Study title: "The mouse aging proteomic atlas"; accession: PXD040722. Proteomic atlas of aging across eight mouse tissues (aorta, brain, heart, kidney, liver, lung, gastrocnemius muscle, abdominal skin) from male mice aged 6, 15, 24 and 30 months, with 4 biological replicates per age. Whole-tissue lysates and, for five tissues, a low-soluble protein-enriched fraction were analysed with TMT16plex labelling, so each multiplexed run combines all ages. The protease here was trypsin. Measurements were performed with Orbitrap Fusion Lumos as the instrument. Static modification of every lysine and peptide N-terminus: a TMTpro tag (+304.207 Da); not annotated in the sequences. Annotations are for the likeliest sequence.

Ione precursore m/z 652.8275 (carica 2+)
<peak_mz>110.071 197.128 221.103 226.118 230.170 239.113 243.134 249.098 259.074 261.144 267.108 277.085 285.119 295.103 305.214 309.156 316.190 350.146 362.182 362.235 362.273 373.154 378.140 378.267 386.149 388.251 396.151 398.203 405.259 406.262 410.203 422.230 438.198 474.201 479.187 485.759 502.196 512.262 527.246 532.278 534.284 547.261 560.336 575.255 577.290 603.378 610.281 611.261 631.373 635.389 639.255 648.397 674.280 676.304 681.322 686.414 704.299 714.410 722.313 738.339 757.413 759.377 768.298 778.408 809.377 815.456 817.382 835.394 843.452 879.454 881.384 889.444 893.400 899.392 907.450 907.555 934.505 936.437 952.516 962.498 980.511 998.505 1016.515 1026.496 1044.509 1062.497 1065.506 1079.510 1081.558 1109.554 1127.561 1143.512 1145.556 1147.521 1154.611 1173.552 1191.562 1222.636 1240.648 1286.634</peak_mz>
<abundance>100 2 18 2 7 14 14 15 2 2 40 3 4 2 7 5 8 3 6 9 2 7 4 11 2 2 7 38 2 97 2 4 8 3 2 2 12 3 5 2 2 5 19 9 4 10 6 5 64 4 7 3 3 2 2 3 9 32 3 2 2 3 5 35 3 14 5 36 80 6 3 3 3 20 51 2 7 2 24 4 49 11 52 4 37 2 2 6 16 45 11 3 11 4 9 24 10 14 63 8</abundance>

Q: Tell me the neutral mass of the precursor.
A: Using (m/z − 1.00728) × 2, the mass is 1303.640 Da.

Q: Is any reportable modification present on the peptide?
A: Yes - oxidation on M5.

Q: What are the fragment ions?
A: 261.144 y2 +EL | 398.203 y3 +H | 527.246 y4 +E | 674.280 y5 +M(+15.99) | 899.392 y8 +PGA | 406.262 b1 +T | 560.336 b3 +PG | 631.373 b4 +A | 778.408 b5 +M(+15.99) | 907.450 b6 +E | 1044.509 b7 +H | 1173.552 b8 +E | 243.134 y2-H2O | 610.281 y5-CH4SO | 681.322 y6-CH4SO | 738.339 y7-CH4SO | 835.394 y8-CH4SO | 881.384 y8-H2O | 714.410 b5-CH4SO | 843.452 b6-CH4SO | 889.444 b6-H2O | 980.511 b7-CH4SO | 1026.496 b7-H2O | 1109.554 b8-CH4SO | 378.267 a1 | 603.378 a4 | 879.454 a6 | 1016.515 a7 | 1145.556 a8 | 226.118 int PGA | 373.154 int PGAM(+15.99) | 378.140 int EHE-H2O | 396.151 int EHE | 502.196 int PGAM(+15.99)E | 639.255 int PGAM(+15.99)EH | 110.071 Imm-H | 305.214 cleaved tag

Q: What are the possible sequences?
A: TPGAM(+15.99)EHEL
Confidence: 0.99

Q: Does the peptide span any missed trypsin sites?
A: None present.

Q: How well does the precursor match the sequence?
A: Against the calculated m/z of 652.8274, the error is +0.1 ppm.

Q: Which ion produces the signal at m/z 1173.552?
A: m/z 1173.552 represents b8, namely the first 8 residues (TPGAMEHE), charge 1+.

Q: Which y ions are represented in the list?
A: y2, y3, y4, y5 and y8.